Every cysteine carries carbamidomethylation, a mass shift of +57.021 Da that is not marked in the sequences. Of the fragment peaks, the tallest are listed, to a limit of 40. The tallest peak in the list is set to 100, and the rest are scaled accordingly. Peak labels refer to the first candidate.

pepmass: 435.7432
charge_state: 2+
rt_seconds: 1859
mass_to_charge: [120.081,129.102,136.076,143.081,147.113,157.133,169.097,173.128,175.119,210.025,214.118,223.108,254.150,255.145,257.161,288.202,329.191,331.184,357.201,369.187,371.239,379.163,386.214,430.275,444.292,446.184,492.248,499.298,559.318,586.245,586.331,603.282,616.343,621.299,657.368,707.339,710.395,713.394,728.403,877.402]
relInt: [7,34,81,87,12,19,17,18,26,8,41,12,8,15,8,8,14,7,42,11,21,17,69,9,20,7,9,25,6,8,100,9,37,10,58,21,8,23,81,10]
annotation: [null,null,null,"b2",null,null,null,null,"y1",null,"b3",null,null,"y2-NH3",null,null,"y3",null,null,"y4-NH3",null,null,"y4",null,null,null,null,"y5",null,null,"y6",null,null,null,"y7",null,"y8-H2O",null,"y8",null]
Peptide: AAAASLGGPR, 99%
Precursor error: -0.1 ppm | Share of listed intensity explained: 52% | Bonds covered: 7 of 9 | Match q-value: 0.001 | From protein: Proton-transporting V-type ATPase complex assembly regulator TMEM9 (TMEM9, Q9P0T7) | Protein positions: 140-149 | Taxon: Homo sapiens | Precursor neutral mass: 869.472 Da | Peptide ends: one end was not made by the enzyme | Order taken from the database: G8-P9

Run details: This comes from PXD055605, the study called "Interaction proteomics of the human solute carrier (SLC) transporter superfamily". The sample material stems from Homo sapiens. The sample: strain: HEK 293 Jump In T-REx; material: cells; genotype: overexpression of strep-HA-tagged SLC15A3; treatment: doxycycline induction; dose: 1 µg/mL doxycycline; time: 24 h induction; medium: high-glucose DMEM with 10% FBS; extract: StrepTactin affinity purification. The protease used was trypsin. Acquisition details: instrument Q Exactive, fragmentation HCD.